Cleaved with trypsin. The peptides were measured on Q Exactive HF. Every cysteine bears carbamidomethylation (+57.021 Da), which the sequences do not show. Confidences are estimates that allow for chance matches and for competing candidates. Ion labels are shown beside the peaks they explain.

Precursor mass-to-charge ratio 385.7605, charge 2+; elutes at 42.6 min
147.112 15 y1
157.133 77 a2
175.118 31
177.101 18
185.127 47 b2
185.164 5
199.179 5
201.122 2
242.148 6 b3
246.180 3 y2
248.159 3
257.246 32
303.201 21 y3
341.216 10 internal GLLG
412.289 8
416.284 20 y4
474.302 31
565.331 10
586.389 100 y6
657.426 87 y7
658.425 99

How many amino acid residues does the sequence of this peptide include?
A total of 8 residues.

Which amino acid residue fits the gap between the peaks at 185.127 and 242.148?
The observed gap, 57.021, agrees with the residue mass of glycine (G), 57.021.

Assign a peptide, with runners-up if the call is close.
LAGLLGVK, 99%

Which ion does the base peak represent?
That peak, m/z 586.389, is y6: the last 6 residues (GLLGVK), charge 1+.

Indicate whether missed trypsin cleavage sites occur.
None.

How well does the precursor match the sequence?
The expected m/z is 385.7604, making the error +0.4 ppm.